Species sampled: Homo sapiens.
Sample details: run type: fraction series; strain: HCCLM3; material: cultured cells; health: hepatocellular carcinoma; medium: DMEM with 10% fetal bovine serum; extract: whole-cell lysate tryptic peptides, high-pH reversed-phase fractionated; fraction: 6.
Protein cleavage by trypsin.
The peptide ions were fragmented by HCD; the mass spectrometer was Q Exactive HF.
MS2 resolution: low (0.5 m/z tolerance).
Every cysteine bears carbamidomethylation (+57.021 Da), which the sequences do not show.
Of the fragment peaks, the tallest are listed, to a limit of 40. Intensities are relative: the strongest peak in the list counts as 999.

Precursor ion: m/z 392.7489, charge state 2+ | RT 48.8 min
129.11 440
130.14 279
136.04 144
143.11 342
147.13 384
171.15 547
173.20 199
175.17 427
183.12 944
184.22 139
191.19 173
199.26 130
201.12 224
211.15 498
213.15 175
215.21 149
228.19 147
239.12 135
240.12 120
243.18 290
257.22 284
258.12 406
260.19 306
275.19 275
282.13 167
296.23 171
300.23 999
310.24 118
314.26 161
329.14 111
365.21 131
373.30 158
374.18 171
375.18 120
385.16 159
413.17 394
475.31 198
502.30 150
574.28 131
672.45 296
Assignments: 183.12 -> a2; 211.15 -> b2; 129.11 -> y1-H2O; 147.13 -> y1; 243.18 -> y2-H2O; 475.31 -> y4; 374.18 -> y3; 282.13 -> a3; 574.28 -> y5; 310.24 -> b3
Proposed peptide: LPVTINK
How sure: 40%
Close rivals: PLVTVQK (20%)